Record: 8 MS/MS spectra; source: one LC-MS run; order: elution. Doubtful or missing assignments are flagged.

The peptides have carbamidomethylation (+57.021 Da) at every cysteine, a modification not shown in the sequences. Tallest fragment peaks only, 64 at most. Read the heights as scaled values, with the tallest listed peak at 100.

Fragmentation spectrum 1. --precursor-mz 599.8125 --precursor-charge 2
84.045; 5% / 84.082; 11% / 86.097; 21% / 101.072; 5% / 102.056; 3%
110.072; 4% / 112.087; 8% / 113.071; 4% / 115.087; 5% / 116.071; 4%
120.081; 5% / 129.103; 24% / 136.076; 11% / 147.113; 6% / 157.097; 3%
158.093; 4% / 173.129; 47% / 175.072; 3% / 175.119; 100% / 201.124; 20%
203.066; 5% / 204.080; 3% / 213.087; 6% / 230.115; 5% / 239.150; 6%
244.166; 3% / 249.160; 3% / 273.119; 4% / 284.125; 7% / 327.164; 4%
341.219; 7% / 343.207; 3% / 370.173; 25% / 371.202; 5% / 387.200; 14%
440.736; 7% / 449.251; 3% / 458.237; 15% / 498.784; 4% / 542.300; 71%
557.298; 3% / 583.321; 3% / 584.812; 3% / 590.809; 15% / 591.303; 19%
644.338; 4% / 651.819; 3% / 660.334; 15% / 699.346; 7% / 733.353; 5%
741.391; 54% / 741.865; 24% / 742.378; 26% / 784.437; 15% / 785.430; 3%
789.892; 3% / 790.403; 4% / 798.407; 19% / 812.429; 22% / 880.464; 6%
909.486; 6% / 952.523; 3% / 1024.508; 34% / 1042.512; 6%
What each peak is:
y1: 175.119
y3: 387.200
y6: 644.338
y7: 741.391
y7++: 371.202
y8++: 449.251
b4: 458.237
b7: 699.346
b8: 812.429
b9: 909.486
b10: 1024.508
y1-NH3: 158.093
y2-NH3: 273.119
y3-NH3: 370.173
y8-NH3: 880.464
y8-NH3++: 440.736
b3-H2O: 284.125
a8: 784.437
parent-H2O++: 590.809
parent-NH3++: 591.303
int(SS): 175.072
int(PD): 213.087
L/I immonium: 86.097
R-NH3 immonium: 112.087
Suggested sequence: [Formyl]-VSSRPSGIPDR - 0.50 / VSS[Formyl]RPSGIPDR - 0.20 / VS[Formyl]SRPSGIPDR - 0.20
Measured neutral mass: 1197.610 Da

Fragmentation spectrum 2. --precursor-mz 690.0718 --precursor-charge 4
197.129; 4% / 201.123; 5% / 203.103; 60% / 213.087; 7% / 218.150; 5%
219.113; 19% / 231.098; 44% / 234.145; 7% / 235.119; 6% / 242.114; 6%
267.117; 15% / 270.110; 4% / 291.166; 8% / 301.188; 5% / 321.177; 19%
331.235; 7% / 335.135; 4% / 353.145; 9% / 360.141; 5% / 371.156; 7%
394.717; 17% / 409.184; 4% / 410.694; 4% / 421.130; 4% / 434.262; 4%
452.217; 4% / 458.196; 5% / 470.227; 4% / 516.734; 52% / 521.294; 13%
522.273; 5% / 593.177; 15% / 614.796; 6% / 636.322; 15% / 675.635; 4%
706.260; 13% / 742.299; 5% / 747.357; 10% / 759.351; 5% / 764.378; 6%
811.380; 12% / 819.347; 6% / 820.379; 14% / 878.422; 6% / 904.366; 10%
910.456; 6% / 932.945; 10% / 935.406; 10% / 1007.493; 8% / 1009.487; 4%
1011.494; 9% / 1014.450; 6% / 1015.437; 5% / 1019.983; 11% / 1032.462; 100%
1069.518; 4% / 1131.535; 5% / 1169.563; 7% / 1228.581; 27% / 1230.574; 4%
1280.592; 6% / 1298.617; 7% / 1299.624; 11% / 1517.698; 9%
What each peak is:
y3: 291.166
y7: 820.379
y7++: 410.694
y8: 935.406
y9: 1032.462
y9++: 516.734
y10: 1131.535
y11: 1228.581
y11++: 614.796
y12: 1299.624
y14: 1517.698
y14++: 759.351
y17++: 932.945
y19++: 1019.983
y20++: 1069.518
b2: 231.098
b3: 360.141
y9-H2O: 1014.450
y9-NH3: 1015.437
b2-H2O: 213.087
a2: 203.103
int(PV): 197.129
int(TV): 201.123
int(PH): 235.119
int(SSPH): 409.184
int(PDEERD): 742.299
Suggested sequence: TEEGTTVSSPHISMAPVPDEERDSGK isolated at M+1 - 0.99
Molecular formula: C113H182N32O46S; Explained intensity: 58%; Bond coverage: 13 of 25; Measured neutral mass: 2756.258 Da (M+1 peak)

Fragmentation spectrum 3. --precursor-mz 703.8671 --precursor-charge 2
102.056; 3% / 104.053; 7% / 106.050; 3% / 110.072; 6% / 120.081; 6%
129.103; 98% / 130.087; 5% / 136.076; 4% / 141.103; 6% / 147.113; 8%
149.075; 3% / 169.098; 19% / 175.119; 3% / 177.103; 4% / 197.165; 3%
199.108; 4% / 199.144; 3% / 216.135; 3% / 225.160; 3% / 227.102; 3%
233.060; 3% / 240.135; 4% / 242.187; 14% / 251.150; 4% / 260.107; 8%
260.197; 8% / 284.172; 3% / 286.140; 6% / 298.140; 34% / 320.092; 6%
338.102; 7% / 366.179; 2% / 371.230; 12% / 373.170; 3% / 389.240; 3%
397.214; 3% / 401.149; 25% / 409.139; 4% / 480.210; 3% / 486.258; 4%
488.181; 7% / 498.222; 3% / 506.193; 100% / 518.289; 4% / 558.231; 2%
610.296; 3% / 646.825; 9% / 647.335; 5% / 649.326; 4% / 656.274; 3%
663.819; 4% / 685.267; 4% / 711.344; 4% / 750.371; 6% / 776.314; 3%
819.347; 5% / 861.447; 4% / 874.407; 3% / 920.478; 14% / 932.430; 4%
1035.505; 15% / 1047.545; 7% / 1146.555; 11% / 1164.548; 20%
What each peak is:
y1: 147.113
y2: 260.197
y3: 389.240
y5: 649.326
y6: 750.371
y8: 920.478
y9: 1035.505
y10: 1164.548
y1-H2O: 129.103
y1-NH3: 130.087
y2-H2O: 242.187
y3-H2O: 371.230
E immonium: 102.056
M immonium: 104.053
Suggested sequence: LQEN[Deamidated]GLTMEELK isolated at M+1 - 0.90
Molecular formula: C59H100N14O23S; Explained intensity: 37%; Bond coverage: 8 of 11; Measured neutral mass: 1405.720 Da (M+1 peak)

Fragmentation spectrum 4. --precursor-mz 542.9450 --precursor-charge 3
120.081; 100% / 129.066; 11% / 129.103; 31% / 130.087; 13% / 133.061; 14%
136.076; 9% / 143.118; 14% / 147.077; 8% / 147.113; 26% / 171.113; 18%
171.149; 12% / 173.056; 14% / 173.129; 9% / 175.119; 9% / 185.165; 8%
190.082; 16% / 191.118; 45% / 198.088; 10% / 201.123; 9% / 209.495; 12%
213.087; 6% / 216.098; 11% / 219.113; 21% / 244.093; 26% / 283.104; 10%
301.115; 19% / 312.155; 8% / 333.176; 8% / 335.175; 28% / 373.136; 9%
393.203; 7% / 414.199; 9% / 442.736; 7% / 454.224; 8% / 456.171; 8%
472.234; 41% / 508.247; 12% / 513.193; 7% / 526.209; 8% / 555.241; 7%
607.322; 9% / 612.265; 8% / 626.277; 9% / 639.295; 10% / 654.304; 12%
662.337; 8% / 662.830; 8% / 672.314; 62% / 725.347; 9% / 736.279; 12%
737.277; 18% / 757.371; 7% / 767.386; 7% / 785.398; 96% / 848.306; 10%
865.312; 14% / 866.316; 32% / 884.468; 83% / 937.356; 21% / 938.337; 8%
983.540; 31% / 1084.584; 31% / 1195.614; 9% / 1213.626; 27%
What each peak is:
y1: 147.113
y3: 335.175
y4: 472.234
y6: 672.314
y7: 785.398
y7++: 393.203
y8: 884.468
y8++: 442.736
y9: 983.540
y10: 1084.584
y11: 1213.626
y11++: 607.322
y14++: 757.371
b2: 171.113
b4: 414.199
y1-H2O: 129.103
y1-NH3: 130.087
y4-H2O: 454.224
y6-H2O: 654.304
y7-H2O: 767.386
y11-H2O: 1195.614
y12-H2O++: 662.337
y12-NH3++: 662.830
b6-H2O: 626.277
b7-H2O: 725.347
a2: 143.118
int(GN[Deamidated]): 173.056
int(TV-CO): 173.129
int(TV): 201.123
int(N[Deamidated]Q-CO): 216.098
int(N[Deamidated]Q): 244.093
int(GN[Deamidated]Q): 301.115
int(N[Deamidated]QE): 373.136
Suggested sequence: LGN[Deamidated]QETVVLEAHGMK - 0.90 / LGNQ[Deamidated]ETVVLEAHGMK - 0.10
Molecular formula: C69H115N19O24S; Explained intensity: 59%; Bond coverage: 11 of 14; Measured neutral mass: 1625.813 Da

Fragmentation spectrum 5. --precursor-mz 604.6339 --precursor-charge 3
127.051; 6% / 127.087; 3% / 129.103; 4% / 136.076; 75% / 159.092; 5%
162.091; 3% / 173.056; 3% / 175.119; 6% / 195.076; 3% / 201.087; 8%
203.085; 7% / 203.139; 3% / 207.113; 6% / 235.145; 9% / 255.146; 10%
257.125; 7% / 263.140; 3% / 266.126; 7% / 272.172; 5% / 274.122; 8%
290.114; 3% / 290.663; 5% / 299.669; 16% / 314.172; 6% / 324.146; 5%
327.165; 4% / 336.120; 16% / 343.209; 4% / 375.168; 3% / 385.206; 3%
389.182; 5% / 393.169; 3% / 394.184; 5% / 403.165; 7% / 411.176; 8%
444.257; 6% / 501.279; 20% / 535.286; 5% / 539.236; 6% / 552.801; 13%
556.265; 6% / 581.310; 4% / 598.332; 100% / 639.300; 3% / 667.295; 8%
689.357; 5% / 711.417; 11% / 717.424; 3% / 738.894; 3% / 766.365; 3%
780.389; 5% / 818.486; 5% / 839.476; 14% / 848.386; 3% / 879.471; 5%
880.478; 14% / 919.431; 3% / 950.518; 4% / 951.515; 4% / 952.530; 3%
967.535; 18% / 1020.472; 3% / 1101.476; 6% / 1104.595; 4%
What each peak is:
y1: 175.119
y2: 272.172
y3: 343.209
y4: 444.257
y5: 501.279
y6: 598.332
y6++: 299.669
y7: 711.417
y8: 839.476
y9: 967.535
y10: 1104.595
y10++: 552.801
y12++: 689.357
y13++: 738.894
b2: 173.056
b3: 336.120
b9: 1101.476
y2-NH3: 255.146
y6-NH3: 581.310
y6-H2O++: 290.663
int(YV-CO): 235.145
int(QQ): 257.125
int(YV): 263.140
int(HQ): 266.126
int(SW): 274.122
int(WH): 324.146
int(PGTA): 327.165
int(SWH-H2O): 393.169
int(HQQ): 394.184
int(SWH): 411.176
int(SWHQ): 539.236
Y immonium: 136.076
W immonium: 159.092
Suggested sequence: [Formyl]-GSYVSWHQQLPGTAPR - 0.60 / GS[Formyl]YVSWHQQLPGTAPR - 0.30
Measured neutral mass: 1810.880 Da

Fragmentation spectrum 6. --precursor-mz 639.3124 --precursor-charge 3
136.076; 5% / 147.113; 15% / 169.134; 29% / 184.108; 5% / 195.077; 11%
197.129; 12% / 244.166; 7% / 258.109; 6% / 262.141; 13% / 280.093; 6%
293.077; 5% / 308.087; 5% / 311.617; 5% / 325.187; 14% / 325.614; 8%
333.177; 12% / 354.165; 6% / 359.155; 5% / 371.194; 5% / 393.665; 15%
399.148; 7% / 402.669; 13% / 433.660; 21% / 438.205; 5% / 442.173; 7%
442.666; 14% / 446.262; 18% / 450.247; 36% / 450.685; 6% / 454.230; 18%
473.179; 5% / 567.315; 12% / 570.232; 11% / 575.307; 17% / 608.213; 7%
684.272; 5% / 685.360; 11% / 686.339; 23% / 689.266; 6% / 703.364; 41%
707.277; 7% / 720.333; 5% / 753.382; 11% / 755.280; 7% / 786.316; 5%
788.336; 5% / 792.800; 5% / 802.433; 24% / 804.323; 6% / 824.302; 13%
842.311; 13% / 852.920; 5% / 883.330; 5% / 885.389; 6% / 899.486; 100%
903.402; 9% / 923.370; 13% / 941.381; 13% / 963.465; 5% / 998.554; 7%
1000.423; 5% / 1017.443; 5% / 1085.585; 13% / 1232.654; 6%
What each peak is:
y1: 147.113
y2: 262.141
y3: 333.177
y4: 446.262
y5: 575.307
y6: 703.364
y7: 802.433
y8: 899.486
y8++: 450.247
y9: 998.554
y10: 1085.585
y11: 1232.654
y12++: 685.360
y15++: 852.920
b6: 684.272
b9: 1017.443
y6-NH3: 686.339
b2-NH3: 195.077
b8-H2O++: 450.685
b9-NH3: 1000.423
a2: 184.108
int(VP-CO): 169.134
int(VP): 197.129
int(QE): 258.109
int(PVQ): 325.187
int(QEL): 371.194
int(PVQE): 454.230
int(N[Deamidated]GYH): 473.179
int(PVQEL): 567.315
int(PN[Deamidated]GYH): 570.232
Y immonium: 136.076
Suggested sequence: NPN[Deamidated]GYHFSVPVQELADK - 0.95
Molecular formula: C86H126N22O28; Explained intensity: 65%; Bond coverage: 13 of 16; Measured neutral mass: 1914.915 Da

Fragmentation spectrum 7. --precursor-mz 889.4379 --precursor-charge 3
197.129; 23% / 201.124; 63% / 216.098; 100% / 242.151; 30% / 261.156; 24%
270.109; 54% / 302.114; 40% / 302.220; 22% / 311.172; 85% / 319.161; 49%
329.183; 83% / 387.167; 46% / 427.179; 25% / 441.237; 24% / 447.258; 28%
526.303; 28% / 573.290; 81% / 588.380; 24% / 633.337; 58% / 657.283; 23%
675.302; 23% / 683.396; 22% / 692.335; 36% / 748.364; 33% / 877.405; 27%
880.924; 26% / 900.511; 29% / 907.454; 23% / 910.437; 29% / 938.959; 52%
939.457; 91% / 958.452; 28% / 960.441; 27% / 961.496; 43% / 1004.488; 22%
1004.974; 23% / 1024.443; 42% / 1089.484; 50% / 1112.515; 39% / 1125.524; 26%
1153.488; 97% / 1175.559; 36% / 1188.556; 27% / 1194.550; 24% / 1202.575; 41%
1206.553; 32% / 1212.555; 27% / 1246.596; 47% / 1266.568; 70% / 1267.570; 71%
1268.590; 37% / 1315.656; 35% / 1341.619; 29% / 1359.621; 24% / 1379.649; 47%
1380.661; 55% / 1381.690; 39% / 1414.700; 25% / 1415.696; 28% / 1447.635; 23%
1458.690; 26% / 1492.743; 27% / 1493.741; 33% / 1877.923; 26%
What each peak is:
y3: 319.161
y4: 447.258
y5: 633.337
y6: 748.364
y7: 877.405
y8: 1024.443
y9: 1153.488
y10: 1266.568
y11: 1379.649
y12: 1492.743
y15++: 910.437
y16++: 938.959
y17++: 1004.488
b2: 201.124
b3: 329.183
y8-CH4SO: 960.441
y9-CH4SO: 1089.484
y10-CH4SO: 1202.575
y11-CH4SO: 1315.656
b3-H2O: 311.172
b13-NH3: 1381.690
int(PTEL): 441.237
y16++ isotope: 939.457
y10 isotope: 1267.570
y11 isotope: 1380.661
y12 isotope: 1493.741
Suggested sequence: ISQLTNMGPTELLIEM[Oxidation]EDWKGDK isolated at M+2 - 0.75 / ISQLTN[Deamidated]MGPTELLIEM[Oxidation]EDWKGDK isolated at M+1 - 0.20
Measured neutral mass: 2665.292 Da (M+2 peak)

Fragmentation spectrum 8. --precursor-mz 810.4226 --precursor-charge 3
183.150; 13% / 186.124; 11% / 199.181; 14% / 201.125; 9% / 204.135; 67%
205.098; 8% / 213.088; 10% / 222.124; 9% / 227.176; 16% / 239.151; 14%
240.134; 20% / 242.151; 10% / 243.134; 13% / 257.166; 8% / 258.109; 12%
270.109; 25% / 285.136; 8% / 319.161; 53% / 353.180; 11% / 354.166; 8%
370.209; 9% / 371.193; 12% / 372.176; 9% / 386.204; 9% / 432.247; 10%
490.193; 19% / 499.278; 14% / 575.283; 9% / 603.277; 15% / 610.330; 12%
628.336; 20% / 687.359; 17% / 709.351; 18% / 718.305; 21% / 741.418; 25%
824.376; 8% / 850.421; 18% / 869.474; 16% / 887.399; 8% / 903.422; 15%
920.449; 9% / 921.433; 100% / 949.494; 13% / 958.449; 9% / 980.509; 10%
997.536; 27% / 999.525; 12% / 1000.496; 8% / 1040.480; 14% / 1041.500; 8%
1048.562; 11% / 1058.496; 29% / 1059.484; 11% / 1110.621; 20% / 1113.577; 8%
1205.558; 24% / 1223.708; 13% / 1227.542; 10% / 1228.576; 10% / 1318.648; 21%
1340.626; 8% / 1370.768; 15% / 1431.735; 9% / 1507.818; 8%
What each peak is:
y2: 204.135
y3: 319.161
y4: 432.247
y6: 709.351
y7: 824.376
y8: 921.433
y9: 1058.496
y10: 1205.558
y10++: 603.277
y11: 1318.648
y12: 1431.735
b2: 257.166
b3: 386.204
b5: 628.336
b6: 741.418
b7: 869.474
b8: 997.536
b9: 1110.621
b10: 1223.708
b11: 1370.768
b12: 1507.818
y2-H2O: 186.124
y8-H2O: 903.422
y9-H2O: 1040.480
b2-H2O: 239.151
b2-NH3: 240.134
b5-H2O: 610.330
b8-NH3: 980.509
int(IL-CO): 199.181
int(PD): 213.088
int(IL): 227.176
int(IQ): 242.151
int(EL): 243.134
int(QE): 258.109
int(FH): 285.136
int(QEL-H2O): 353.180
int(ELE-H2O): 354.166
int(IQQ): 370.209
int(QEL): 371.193
int(ELE): 372.176
int(PDYN): 490.193
int(PDYNIN[Deamidated]): 718.305
Suggested sequence: KQELEIQQILFHPDYNIN[Deamidated]GK isolated at M+1 - 0.90
Molecular formula: C110H170N28O34; Explained intensity: 76%; Bond coverage: 15 of 19; Measured neutral mass: 2428.246 Da (M+1 peak)

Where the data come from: The sample was obtained from Ursus arctos arctos. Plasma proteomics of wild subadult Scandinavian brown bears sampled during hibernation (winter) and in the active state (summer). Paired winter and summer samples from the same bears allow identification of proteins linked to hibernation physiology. Conditions of this sample: material: blood plasma (EDTA); extract: 50K MWCO filter permeate. For digestion, trypsin was used. Acquired on Q Exactive HF with HCD.